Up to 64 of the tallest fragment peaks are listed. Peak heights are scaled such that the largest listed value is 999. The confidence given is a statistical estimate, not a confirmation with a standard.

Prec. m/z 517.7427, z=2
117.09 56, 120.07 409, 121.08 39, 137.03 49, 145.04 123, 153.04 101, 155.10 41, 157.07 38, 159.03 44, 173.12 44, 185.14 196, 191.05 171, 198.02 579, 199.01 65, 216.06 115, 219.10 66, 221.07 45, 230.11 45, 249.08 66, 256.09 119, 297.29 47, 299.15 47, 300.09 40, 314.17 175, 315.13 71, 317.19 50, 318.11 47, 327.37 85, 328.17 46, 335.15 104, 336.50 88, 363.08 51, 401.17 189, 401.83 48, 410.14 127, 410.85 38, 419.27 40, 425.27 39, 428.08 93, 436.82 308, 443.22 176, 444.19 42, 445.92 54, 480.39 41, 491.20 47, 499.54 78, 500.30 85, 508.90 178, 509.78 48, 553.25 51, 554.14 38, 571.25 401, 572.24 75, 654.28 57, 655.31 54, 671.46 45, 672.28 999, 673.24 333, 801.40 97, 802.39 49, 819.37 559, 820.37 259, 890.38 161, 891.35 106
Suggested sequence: GSAFTQEER[Label:13C(6)15N(4)]
Match confidence: almost certain, 99%
Chemical formula: C36[13C]6H65N9[15N]4O17
Source protein: NAD-dependent malic enzyme, mitochondrial (MAE1, P36013)
Protein positions: 112-120
Taxon: Saccharomyces cerevisiae
Measured neutral mass: 1033.471 Da
Order not fixed by the main ion series: G1-S2
Fragment matches: 117.09 a2; 120.07 Imm-F; 145.04 b2; 185.14 y1; 198.02 b3-H2O; 216.06 b3; 314.17 y2; 335.15 a4; 363.08 b4; 401.17 y6-H2O(2+); 410.14 y6(2+); 425.27 y3-H2O; 436.82 y7-H2O(2+); 443.22 y3; 444.19 y3 M+1; 508.90 precursor-H2O(2+); 553.25 y4-H2O; 571.25 y4; 572.24 y4 M+1; 654.28 y5-H2O; 672.28 y5; 673.24 y5 M+1; 801.40 y6-H2O; 819.37 y6; 820.37 y6 M+1; 890.38 y7; 891.35 y7 M+1

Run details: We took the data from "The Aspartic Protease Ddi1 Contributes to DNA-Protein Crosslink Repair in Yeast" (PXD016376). This one is from Saccharomyces cerevisiae. Recorded for this sample: material: chromatin fraction. Digestion: trypsin. Acquisition details: instrument Orbitrap Fusion, fragmentation HCD. Fragment m/z values are accurate only to about 0.5.